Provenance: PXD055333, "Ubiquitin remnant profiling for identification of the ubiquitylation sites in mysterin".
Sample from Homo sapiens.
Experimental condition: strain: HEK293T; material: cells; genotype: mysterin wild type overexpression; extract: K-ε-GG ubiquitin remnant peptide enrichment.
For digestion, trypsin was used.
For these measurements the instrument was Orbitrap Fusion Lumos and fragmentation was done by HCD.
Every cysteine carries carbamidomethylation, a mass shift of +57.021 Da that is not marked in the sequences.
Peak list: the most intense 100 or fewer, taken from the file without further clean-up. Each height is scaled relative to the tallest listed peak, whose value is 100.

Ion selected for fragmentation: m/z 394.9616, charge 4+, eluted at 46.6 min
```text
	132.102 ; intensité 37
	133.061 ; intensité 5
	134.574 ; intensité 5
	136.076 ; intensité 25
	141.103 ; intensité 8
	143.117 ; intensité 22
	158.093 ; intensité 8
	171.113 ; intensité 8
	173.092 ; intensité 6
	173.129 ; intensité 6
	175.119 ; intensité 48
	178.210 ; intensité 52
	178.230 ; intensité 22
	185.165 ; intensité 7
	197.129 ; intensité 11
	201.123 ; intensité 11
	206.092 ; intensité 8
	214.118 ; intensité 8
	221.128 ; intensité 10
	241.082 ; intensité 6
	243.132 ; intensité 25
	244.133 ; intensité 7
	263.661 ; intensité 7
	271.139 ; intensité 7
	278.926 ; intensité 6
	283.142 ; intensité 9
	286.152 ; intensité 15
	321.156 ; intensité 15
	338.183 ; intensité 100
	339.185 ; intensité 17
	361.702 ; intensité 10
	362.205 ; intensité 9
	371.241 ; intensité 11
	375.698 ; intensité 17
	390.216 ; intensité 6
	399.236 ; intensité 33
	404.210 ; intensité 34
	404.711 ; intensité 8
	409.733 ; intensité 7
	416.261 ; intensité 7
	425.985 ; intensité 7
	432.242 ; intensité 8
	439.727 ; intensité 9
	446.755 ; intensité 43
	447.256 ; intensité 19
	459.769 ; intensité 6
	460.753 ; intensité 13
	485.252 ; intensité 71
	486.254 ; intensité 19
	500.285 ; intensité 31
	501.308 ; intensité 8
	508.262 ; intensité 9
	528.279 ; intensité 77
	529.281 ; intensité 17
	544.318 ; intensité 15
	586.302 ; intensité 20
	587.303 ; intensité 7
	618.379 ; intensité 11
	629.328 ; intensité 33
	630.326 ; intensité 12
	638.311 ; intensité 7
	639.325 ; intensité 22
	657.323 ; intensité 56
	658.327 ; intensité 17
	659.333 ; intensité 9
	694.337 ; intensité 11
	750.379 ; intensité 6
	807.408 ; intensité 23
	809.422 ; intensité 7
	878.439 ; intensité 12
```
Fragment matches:
y1 +R 175.12
y2 +Y 338.18
y3 +F 485.25
y3^2 243.13
y4 +T 586.30
b5 750.38
b5^2 375.70
b6 +G 807.41
b6^2 404.21
b7^2 +L 460.75
y1-NH3 158.09
y2-NH3 321.16
y5-H2O 639.33
y7-H2O 809.42
int. GL-CO 143.12
int. GL 171.11
int. AT 173.09
int. K(+114.04)QH 508.26
imm. Y 136.08
y2 isotope 339.19
b6^2 isotope 404.71
y3 isotope 486.25
y4 isotope 587.30
First choice: IK(+114.04)QHEGLATFYR - 99%
Error: +1.0 ppm | Protein: 2',5'-phosphodiesterase 12 (PDE12, Q6L8Q7) | Protein positions: 376-387 | Precursor neutral mass: 1575.817 Da | Residues the ladder does not order: I1-E5